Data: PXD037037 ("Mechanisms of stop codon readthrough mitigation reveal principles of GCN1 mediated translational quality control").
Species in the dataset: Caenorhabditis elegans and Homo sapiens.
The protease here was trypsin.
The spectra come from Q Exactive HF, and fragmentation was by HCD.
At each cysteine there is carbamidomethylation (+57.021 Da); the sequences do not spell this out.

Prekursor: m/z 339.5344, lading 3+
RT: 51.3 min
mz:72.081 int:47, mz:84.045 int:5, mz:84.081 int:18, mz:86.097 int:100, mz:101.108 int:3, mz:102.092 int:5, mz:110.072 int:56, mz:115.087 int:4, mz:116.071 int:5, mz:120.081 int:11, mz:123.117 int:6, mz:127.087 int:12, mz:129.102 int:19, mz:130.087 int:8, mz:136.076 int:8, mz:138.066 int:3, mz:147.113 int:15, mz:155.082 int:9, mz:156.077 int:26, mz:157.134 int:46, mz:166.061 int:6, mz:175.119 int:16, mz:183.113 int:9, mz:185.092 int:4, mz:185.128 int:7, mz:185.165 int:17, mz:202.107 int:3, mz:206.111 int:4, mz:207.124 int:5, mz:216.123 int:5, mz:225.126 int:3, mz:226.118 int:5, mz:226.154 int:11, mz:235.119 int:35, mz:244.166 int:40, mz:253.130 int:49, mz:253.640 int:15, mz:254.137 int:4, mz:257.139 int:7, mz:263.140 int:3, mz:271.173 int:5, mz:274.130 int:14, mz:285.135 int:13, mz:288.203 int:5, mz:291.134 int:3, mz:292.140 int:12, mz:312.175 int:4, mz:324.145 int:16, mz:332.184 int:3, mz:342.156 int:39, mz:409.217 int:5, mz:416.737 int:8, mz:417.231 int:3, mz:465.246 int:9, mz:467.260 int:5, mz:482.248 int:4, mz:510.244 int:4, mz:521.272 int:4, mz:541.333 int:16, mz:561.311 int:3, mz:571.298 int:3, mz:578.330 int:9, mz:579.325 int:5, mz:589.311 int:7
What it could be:
1. ALGPHPSLPK (90%)
Modified residues: none
Molecular formula: C47H77N13O12
Theoretical neutral mass: 1015.5815 Da
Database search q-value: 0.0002
Order not shown by the fragments: A1-L2, G3-H5, P6-L8
Peak annotations:
mz:72.081 int:47 [?], mz:84.045 int:5 [?], mz:84.081 int:18 [imm(K-NH3)], mz:86.097 int:100 [imm(L/I)], mz:101.108 int:3 [imm(K)], mz:102.092 int:5 [?], mz:110.072 int:56 [imm(H)], mz:115.087 int:4 [?], mz:116.071 int:5 [?], mz:120.081 int:11 [?], mz:123.117 int:6 [?], mz:127.087 int:12 [?], mz:129.102 int:19 [y1-H2O], mz:130.087 int:8 [y1-NH3], mz:136.076 int:8 [?], mz:138.066 int:3 [?], mz:147.113 int:15 [y1], mz:155.082 int:9 [?], mz:156.077 int:26 [?], mz:157.134 int:46 [a2], mz:166.061 int:6 [?], mz:175.119 int:16 [?], mz:183.113 int:9 [?], mz:185.092 int:4 [?], mz:185.128 int:7 [b2], mz:185.165 int:17 [?], mz:202.107 int:3 [?], mz:206.111 int:4 [?], mz:207.124 int:5 [?], mz:216.123 int:5 [?], mz:225.126 int:3 [?], mz:226.118 int:5 [?], mz:226.154 int:11 [y2-H2O], mz:235.119 int:35 [?], mz:244.166 int:40 [y2], mz:253.130 int:49 [?], mz:253.640 int:15 [?], mz:254.137 int:4 [?], mz:257.139 int:7 [?], mz:263.140 int:3 [?], mz:271.173 int:5 [y5^2], mz:274.130 int:14 [?], mz:285.135 int:13 [?], mz:288.203 int:5 [?], mz:291.134 int:3 [?], mz:292.140 int:12 [int. GPH], mz:312.175 int:4 [?], mz:324.145 int:16 [?], mz:332.184 int:3 [?], mz:342.156 int:39 [?], mz:409.217 int:5 [?], mz:416.737 int:8 [y8^2], mz:417.231 int:3 [?], mz:465.246 int:9 [?], mz:467.260 int:5 [?], mz:482.248 int:4 [?], mz:510.244 int:4 [?], mz:521.272 int:4 [?], mz:541.333 int:16 [y5], mz:561.311 int:3 [?], mz:571.298 int:3 [?], mz:578.330 int:9 [?], mz:579.325 int:5 [?], mz:589.311 int:7 [?]